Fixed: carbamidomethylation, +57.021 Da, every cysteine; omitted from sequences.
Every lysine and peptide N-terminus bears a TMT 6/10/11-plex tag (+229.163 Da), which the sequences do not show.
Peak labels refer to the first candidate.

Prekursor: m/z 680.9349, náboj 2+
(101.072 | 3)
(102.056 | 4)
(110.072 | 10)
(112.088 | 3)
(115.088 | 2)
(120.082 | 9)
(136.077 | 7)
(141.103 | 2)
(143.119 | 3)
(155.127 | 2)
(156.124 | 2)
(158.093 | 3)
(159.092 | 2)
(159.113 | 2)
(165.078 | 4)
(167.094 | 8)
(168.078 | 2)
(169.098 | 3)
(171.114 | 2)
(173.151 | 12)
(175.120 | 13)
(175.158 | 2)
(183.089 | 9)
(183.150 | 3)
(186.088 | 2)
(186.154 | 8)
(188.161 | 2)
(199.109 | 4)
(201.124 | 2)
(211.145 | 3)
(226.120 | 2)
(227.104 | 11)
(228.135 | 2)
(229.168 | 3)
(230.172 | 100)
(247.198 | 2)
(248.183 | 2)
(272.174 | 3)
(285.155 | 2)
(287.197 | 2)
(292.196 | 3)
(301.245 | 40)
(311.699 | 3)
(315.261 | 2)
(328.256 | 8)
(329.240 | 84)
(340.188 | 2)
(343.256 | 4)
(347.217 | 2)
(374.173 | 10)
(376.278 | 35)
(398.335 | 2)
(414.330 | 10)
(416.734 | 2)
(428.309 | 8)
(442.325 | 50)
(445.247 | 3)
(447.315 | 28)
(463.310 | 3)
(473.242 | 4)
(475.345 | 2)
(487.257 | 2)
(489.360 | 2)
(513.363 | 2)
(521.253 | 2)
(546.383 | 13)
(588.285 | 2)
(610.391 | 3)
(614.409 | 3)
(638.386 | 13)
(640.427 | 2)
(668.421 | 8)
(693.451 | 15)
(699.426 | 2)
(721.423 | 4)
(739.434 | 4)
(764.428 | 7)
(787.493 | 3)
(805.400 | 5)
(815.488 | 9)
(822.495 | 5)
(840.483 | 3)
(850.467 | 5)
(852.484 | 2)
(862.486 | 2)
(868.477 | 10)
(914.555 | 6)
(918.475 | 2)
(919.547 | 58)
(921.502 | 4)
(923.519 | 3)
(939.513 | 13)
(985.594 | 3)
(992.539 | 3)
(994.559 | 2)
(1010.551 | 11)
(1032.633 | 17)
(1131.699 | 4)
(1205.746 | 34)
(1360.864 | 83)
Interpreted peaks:
- imm(E), 102.056
- imm(F), 120.082
- internal-VA-CO, 143.119
- internal-VA, 171.114
- internal-LP-CO, 183.150
- internal-PE-CO, 199.109
- internal-LP, 211.145
- internal-PE, 227.104
- intact tag, 230.172
- a1+, 301.245
- b1+, 329.240
- internal-LPE, 340.188
- internal-PEF, 374.173
- y1+, 376.278
- a2+, 414.330
- b2+, 442.325
- y2+, 447.315
- internal-PEFV, 473.242
- internal-LPEF, 487.257
- y3+, 546.383
- a4+, 640.427
- b4+, 668.421
- y4+, 693.451
- a5+, 787.493
- b5+, 815.488
- y5+, 822.495
- b6+, 914.555
- y6+, 919.547
- b7+, 985.594
- y7+, 1032.633
- precursor+, 1360.864
Top hit: VLPEFVAK, 99%
Theoretical neutral mass: 1359.8532 Da
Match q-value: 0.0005
Protein match: Arginine/lysine/ornithine decarboxylase (ldcC, Q0K7L5)
Protein's organism: Cupriavidus necator
Residues the ladder does not order: none

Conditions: Sample from Cupriavidus necator H16. The sample: strain: H16; material: cells. Cleaved with trypsin. Run on Q Exactive. Fragment m/z values are singly charged equivalents where a charge could be assigned, and as recorded otherwise.